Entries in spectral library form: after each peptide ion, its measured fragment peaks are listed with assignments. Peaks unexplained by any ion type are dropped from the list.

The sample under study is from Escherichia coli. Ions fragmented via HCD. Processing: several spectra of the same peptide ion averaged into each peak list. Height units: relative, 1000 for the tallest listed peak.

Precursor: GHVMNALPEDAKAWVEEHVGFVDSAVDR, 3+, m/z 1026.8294
pk 211.145 61 (internal LP); pk 266.163 69 (a3); pk 294.158 1000 (b3); pk 317.131 67 (internal MNA); pk 413.170 77 (internal PEDA);
pk 416.196 85 (internal VMNA); pk 425.199 148 (b4); pk 539.243 142 (b5); pk 541.264 124 (internal PEDAK); pk 547.286 414 (y5);
pk 582.283 72 (a6); pk 593.254 138 (b6-NH3); pk 610.280 441 (b6); pk 612.299 96 (internal PEDAKA); pk 662.315 98 (y6);
pk 695.370 172 (a7); pk 706.340 151 (b7-NH3); pk 723.365 668 (b7); pk 761.382 90 (y7); pk 908.449 128 (y8);
pk 965.474 708 (y9); pk 1007.996 222 (b18++); pk 1008.506 340 (b18++ isotope); pk 1021.168 150 (precursor-NH3+++); pk 1064.542 305 (y10);
pk 1169.571 97 (y21-H2O++); pk 1178.581 993 (y21++); pk 1201.605 250 (y11); pk 1235.119 252 (y22++); pk 1270.631 149 (y23++);
pk 1327.656 261 (y24++); pk 1330.651 156 (y12); pk 1384.661 99 (y25-NH3++); pk 1393.194 346 (y25++); pk 1393.677 583 (y25++ isotope);
pk 1442.720 140 (y26++); pk 1443.211 271 (y26++ isotope); pk 1459.688 211 (y13); pk 1558.763 161 (y14); pk 1559.748 111 (y14 isotope);
pk 1744.833 171 (y15); pk 1815.868 143 (y16)
Conf.: very strong, 99%

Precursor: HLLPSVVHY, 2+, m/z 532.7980
pk 86.097 393 (immonium L/I); pk 110.072 1000 (immonium H); pk 136.076 104 (immonium Y); pk 167.081 24 (internal PS-H2O); pk 185.092 25 (internal PS);
pk 199.180 70 (internal LL-CO); pk 209.140 18 (internal VH-CO); pk 223.155 315 (a2); pk 227.175 27 (internal LL); pk 237.134 59 (internal VH);
pk 251.150 375 (b2); pk 266.150 30 (internal PSV-H2O); pk 284.160 37 (internal PSV); pk 301.130 56 (y2-H2O); pk 319.140 336 (y2);
pk 346.223 226 (b3-H2O); pk 364.234 111 (b3); pk 383.228 41 (internal PSVV); pk 397.244 21 (internal LPSV); pk 418.208 55 (y3);
pk 520.287 48 (internal PSVVH); pk 629.376 21 (b6-H2O); pk 647.387 45 (b6); pk 701.362 74 (y6); pk 718.461 17 (a7);
pk 746.455 65 (b7); pk 814.446 42 (y7)
Conf.: very strong, 98%